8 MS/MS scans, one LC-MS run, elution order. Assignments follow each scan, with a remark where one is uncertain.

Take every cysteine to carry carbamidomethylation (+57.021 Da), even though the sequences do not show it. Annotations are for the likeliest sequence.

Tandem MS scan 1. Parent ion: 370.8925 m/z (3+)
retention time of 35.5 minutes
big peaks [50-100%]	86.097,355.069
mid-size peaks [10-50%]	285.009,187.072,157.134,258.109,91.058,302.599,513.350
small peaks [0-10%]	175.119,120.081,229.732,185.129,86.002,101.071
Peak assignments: 175.119 = y1 | 513.350 = y4 | 185.129 = b2 | 157.134 = a2 | 187.072 = AD internal | 86.097 = immonium L/I
Candidates: {"IALNADKPLR": "90%"}
Elemental formula: C49H87N15O14
Monoisotopic mass: 1109.6557 Da
Share of listed intensity explained: 49%
Backbone bonds with an ion: 3 of 9

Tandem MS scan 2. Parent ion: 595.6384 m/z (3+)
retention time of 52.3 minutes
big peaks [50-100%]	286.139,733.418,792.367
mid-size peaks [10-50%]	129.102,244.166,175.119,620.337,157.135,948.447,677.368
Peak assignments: 175.119 = y1 | 620.337 = y6 | 733.418 = y7 | 286.139 = b3
Candidates: {"IDGM(+15.99)PGATGHVLSTSLGR": "55%", "something unlisted": "45%"}

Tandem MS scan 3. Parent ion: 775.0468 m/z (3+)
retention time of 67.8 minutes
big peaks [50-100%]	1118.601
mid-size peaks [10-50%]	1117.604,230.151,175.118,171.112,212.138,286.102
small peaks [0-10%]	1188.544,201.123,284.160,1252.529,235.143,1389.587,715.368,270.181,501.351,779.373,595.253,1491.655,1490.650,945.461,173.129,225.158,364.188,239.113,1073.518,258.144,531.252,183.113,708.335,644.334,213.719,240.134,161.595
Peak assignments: 175.118 = y1 | 595.253 = y5 | 708.335 = y6 | 779.373 = y7 | 1252.529 = y11 | 1389.587 = y12 | 1490.650 = y13 | 171.112 = b2 | 270.181 = b3 | 531.252 = y5-CH4SO | 644.334 = y6-CH4SO | 715.368 = y7-CH4SO | 945.461 = y9-CH4SO | 1073.518 = y10-CH4SO | 1188.544 = y11-CH4SO | 1491.655 = y13 iso1
Candidates: {"LGVTTVYVTHDQTEALTM(+15.99)GDR": "90%"}
Elemental formula: C98H159N27O36S
Monoisotopic mass: 2322.1162 Da
Share of listed intensity explained: 28%
Backbone bonds with an ion: 9 of 20

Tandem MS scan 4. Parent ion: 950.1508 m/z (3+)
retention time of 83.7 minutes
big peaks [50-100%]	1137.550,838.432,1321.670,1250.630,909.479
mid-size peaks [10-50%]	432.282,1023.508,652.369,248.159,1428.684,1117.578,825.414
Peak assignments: 248.159 = y2 | 432.282 = y4 | 652.369 = y6 | 838.432 = y8 | 909.479 = y9 | 1023.508 = y10 | 1137.550 = y11 | 1250.630 = y12 | 1321.670 = y13 | 1428.684 = b14 | 825.414 = b8-H2O
Candidates: {"IDKAEQGTITNAEGVALNNAADGYALTK": "90%"}
Elemental formula: C121H198N34O45
Monoisotopic mass: 2847.4250 Da
Share of listed intensity explained: 96%
Backbone bonds with an ion: 10 of 27

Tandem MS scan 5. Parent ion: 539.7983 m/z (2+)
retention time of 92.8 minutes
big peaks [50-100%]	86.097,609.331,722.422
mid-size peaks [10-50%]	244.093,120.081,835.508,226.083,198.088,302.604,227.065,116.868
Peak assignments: 609.331 = y5 | 722.422 = y6 | 835.508 = y7 | 244.093 = b2 | 226.083 = b2-H2O | 227.065 = b2-NH3 | 86.097 = immonium L/I
Candidates: {"QDLLAYLSR": "90%"}
Elemental formula: C48H79N13O15
Monoisotopic mass: 1077.5819 Da
Share of listed intensity explained: 83%
Backbone bonds with an ion: 3 of 8

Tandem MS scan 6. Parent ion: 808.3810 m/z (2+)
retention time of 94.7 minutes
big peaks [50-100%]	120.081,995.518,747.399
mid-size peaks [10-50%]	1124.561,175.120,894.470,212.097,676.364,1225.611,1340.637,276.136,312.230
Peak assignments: 175.120 = y1 | 676.364 = y6 | 747.399 = y7 | 894.470 = y8 | 995.518 = y9 | 1124.561 = y10 | 1225.611 = y11 | 1340.637 = y12 | 276.136 = b3 | 120.081 = immonium F
Candidates: {"AGFDTETFAATLTDR": "99%"}
Elemental formula: C70H106N18O26
Monoisotopic mass: 1614.7526 Da
Share of listed intensity explained: 91%
Backbone bonds with an ion: 8 of 14

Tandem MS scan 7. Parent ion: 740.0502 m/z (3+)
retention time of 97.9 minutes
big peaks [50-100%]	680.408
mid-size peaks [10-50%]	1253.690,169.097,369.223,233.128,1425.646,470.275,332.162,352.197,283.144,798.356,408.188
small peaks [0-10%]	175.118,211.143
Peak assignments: 175.118 = y1 | 369.223 = y3 | 470.275 = y4 | 680.408 = y6 | 1253.690 = y11 | 169.097 = b2 | 332.162 = b3 | 1425.646 = b12 | 352.197 = y3-NH3 | 211.143 = IP internal
Candidates: {"APYFYVSHPSEFIPLTPPR": "90%"}
Elemental formula: C108H152N24O27
Monoisotopic mass: 2217.1259 Da
Share of listed intensity explained: 85%
Backbone bonds with an ion: 8 of 18

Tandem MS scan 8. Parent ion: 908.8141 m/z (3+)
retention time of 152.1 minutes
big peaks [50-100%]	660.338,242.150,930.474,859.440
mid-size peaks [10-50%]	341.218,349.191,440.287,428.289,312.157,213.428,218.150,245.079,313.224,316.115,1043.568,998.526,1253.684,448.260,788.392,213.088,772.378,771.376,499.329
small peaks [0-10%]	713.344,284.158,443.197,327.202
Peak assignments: 218.150 = y2 | 349.191 = y3 | 448.260 = y4 | 660.338 = y6 | 788.392 = y7 | 859.440 = y8 | 930.474 = y9 | 242.150 = b3 | 341.218 = b4 | 440.287 = b5 | 998.526 = b11 | 1253.684 = b14 | 771.376 = y7-NH3 | 313.224 = a4 | 213.088 = PD internal | 245.079 = DE internal | 312.157 = PDV internal | 316.115 = DEA internal | 327.202 = ALAA internal | 443.197 = PDVM internal | 772.378 = y7-NH3 iso1
Candidates: {"GLAVVSDDGALIAAIDEALAAQPDVMAK": "90%"}
Elemental formula: C118H198N30O41S
Monoisotopic mass: 2723.4051 Da
Share of listed intensity explained: 88%
Backbone bonds with an ion: 12 of 27

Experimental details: Source species: Microbacterium sp. Sample details: strain: Viu2A. Digestion of the proteins employed trypsin. Instrument of acquisition: Q Exactive HF.